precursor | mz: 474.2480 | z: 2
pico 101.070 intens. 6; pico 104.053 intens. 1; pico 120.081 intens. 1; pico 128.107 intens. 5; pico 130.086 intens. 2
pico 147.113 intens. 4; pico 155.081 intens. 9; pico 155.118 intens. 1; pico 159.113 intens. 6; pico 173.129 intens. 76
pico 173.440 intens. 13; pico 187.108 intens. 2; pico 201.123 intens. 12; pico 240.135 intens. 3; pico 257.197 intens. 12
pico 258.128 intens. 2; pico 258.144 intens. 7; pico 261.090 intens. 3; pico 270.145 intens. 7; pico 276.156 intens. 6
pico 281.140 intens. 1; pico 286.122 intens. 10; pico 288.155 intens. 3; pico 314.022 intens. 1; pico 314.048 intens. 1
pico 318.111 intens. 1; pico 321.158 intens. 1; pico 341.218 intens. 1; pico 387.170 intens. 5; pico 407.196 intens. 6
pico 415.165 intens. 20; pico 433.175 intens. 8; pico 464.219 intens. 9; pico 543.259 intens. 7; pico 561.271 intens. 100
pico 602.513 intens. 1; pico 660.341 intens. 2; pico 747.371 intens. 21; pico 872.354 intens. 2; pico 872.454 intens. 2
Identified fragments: imm. M 104.053, y1-NH3 130.086, y1 147.113, internal PG 155.081, internal VS-CO 159.113, a2 173.129, internal VS 187.108, b2 201.123, y2-H2O 258.144, internal ME 261.090, b3-H2O 270.145, y2 276.156, y5(2+) 281.140, internal PGM 286.122, b3 288.155, internal GME 318.111, y3 407.196, internal PGME 415.165, y4 464.219, y5-H2O 543.259, y5 561.271, y6 660.341, y7 747.371
Peptide candidates:
1. TVSVPGMEK - very strong
PTMs: none; Calculated mass: 946.4794 Da; Matched intensity: 82%; Cleavages seen: 7 of 8; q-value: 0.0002; Protein's organism: Homo sapiens; Precursor neutral mass: 946.481 Da

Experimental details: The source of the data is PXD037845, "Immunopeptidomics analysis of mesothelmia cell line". The biological material was derived from Homo sapiens. No enzymatic digestion preceded the measurement of these peptides. The experiment used Orbitrap Fusion as its mass spectrometer.